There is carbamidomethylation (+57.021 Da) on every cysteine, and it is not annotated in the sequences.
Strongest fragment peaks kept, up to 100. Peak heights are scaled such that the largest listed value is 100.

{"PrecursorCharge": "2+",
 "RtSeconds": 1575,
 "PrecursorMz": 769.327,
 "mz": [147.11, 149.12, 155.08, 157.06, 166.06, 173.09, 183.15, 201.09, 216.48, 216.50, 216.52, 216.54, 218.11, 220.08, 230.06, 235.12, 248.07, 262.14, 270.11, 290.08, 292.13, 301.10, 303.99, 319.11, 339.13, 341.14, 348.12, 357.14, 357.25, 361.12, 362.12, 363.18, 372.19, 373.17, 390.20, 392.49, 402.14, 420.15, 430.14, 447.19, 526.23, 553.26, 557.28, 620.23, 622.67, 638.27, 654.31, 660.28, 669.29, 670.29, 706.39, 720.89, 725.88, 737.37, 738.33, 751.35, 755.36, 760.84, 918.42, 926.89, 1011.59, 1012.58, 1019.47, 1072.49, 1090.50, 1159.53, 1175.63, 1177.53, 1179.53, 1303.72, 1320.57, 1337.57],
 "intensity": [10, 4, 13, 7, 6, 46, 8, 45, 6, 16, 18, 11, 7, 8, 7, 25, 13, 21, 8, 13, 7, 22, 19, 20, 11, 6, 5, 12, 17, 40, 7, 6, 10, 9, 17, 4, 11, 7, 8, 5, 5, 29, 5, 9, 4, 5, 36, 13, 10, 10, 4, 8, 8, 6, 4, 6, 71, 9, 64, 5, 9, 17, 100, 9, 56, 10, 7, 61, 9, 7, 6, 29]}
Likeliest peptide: AECSATYTTYQDK (very strong)
Modifications: only the fixed ones; Elemental formula: C64H96N16O26S; Theoretical neutral mass: 1536.6402 Da; Explained intensity: 69%; Backbone bonds with an ion: 11 of 12; Residues whose order the peaks leave open: A1-E2
Labelled peaks: [(1019.47, "y8"), (755.36, "y6"), (918.42, "y7"), (1177.53, "y10"), (1090.50, "y9"), (173.09, "a2"), (201.09, "b2"), (361.12, "b3"), (654.31, "y5"), (553.26, "y4"), (1337.57, "y11"), (301.10, "internal CSA-H2O"), (262.14, "y2"), (319.11, "internal CSA"), (390.20, "y3"), (660.28, "y11-H2O++"), (290.08, "internal EC"), (248.07, "internal CS"), (372.19, "y3-H2O"), (147.11, "y1"), (669.29, "y11++"), (1159.53, "y10-H2O"), (373.17, "y3-NH3"), (620.23, "b6"), (1072.49, "y9-H2O"), (430.14, "b4-H2O"), (220.08, "internal CS-CO"), (420.15, "internal CSAT"), (230.06, "internal CS-H2O"), (292.13, "internal YQ"), (738.33, "y6-NH3")]

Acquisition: The sample under study is from Bos taurus. The sample: material: testes parenchyma. Proteolytic enzyme: trypsin. Note that the data were acquired on Q Exactive with HCD fragmentation.